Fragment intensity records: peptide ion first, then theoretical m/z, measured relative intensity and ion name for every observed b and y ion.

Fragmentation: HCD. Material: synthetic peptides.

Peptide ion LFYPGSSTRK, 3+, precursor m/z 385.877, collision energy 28
261.160   8.00 "b2"
318.177   2.00 "y6^2"
366.704   100.00 "y7^2"
404.262   2.00 "y3"
448.235   18.99 "y8^2"
491.294   5.00 "y4"
521.769   2.00 "y9^2"
578.326   9.00 "y5"
635.347   31.01 "y6"
732.400   36.01 "y7"

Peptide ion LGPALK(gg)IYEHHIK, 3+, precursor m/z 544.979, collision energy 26
147.113   4.23 "y1"
171.113   12.68 "b2"
260.197   2.82 "y2"
339.203   1.41 "b4"
397.256   2.82 "y3"
413.714   4.23 "y6^2"
470.256   2.82 "y7^2"
534.315   2.82 "y4"
591.325   8.45 "y8^2"
647.867   14.08 "y9^2"
663.357   4.23 "y5"
683.385   16.90 "y10^2"
687.370   7.04 "b11^2"
694.425   2.82 "b6"
731.912   67.61 "y11^2"
760.423   100.00 "y12^2"
826.421   7.04 "y6"
939.505   4.23 "y7"

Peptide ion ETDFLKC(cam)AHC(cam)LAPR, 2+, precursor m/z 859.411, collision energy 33
175.119   8.00 "y1"
231.098   4.00 "b2"
272.172   30.00 "y2"
343.209   18.01 "y3"
346.124   29.00 "b3"
456.293   10.00 "y4"
492.729   5.00 "y8^2"
493.193   17.00 "b4"
556.776   27.00 "y9^2"
606.277   7.00 "b5"
613.318   14.00 "y10^2"
616.324   28.00 "y5"
686.852   20.00 "y11^2"
744.366   9.00 "y12^2"
753.382   36.01 "y6"
794.890   8.00 "y13^2"
824.420   40.99 "y7"
894.403   3.00 "b7"
965.440   5.00 "b8"
984.450   100.00 "y8"
1102.499   3.00 "b9"
1112.545   70.02 "y9"
1225.629   22.00 "y10"
1372.698   3.00 "y11"
1375.613   3.00 "b11"
1446.650   3.00 "b12"
1487.725   3.00 "y12"

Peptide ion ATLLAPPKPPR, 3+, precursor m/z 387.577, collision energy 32
173.092   9.00 "b2"
175.119   7.00 "y1"
249.163   2.00 "y4^2"
272.172   2.00 "y2"
297.690   18.01 "y5^2"
346.216   100.00 "y6^2"
369.224   23.00 "y3"
381.735   13.00 "y7^2"
438.277   4.00 "y8^2"
494.819   3.00 "y9^2"
497.319   5.00 "y4"
594.372   39.99 "y5"
691.425   30.00 "y6"
762.462   11.00 "y7"
875.546   3.00 "y8"

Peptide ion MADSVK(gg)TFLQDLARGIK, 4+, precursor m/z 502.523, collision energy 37
147.113   30.00 "y1"
159.113   18.99 "y3^2"
203.085   26.00 "b2"
260.197   6.00 "y2"
317.218   9.00 "y3"
318.112   16.00 "b3"
329.224   7.00 "y6^2"
386.737   8.00 "y7^2"
405.144   11.00 "b4"
450.767   20.00 "y8^2"
473.319   13.00 "y4"
507.309   49.00 "y9^2"
544.357   35.01 "y5"
580.843   37.01 "y10^2"
631.367   62.01 "y11^2"
657.441   52.98 "y6"
752.436   29.00 "y12^2"
772.468   100.00 "y7"
845.486   7.00 "y14^2"
900.526   75.00 "y8"
1013.610   32.01 "y9"
1160.679   15.00 "y10"
1261.726   13.00 "y11"